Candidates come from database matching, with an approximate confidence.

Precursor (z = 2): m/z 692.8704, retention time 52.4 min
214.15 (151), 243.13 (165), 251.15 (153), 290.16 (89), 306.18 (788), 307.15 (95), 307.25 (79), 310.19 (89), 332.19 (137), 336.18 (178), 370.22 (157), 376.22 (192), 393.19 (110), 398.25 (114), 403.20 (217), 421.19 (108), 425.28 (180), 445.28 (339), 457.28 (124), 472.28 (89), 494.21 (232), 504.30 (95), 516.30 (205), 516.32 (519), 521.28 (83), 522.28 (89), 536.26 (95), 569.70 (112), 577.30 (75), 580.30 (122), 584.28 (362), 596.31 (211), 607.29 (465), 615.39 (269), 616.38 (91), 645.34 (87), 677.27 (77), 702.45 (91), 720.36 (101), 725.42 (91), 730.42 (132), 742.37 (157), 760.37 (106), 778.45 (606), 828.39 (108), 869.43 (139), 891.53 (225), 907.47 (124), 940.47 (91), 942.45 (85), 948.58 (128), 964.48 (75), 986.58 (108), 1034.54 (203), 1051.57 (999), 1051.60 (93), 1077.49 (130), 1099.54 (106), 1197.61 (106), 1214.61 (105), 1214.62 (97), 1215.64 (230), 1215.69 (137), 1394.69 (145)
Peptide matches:
* (cam)-LYC(cam)IYVAIGQK - fairly high, 90%
PTMs: carbamidomethylation on the N-terminus and carbamidomethylation on C3
Precursor error: +3.0 ppm
Explained intensity: 48%
Backbone bonds with an ion: 8 of 10
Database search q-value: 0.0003
Organism: Homo sapiens
Ions assigned:
1051.57 y9+
306.18 a2+
778.45 y7+
516.32 y5+
607.29 b4+
445.28 y4+
615.39 y6+
494.21 b3+
891.53 y8+
1034.54 y9-NH3+
376.22 int IYV
869.43 b6+
332.19 y3+
1197.61 y10-NH3+
1214.62 y10+
536.26 int C(cam)IYV
940.47 b7+

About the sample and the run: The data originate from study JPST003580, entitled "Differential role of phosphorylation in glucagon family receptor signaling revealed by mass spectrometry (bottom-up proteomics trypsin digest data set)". The specimen is from Homo sapiens. Sample conditions: strain: FreeStyle 293-F; material: cells; treatment: vehicle (DMSO); time: 10 min. Peptides were generated by digestion with trypsin.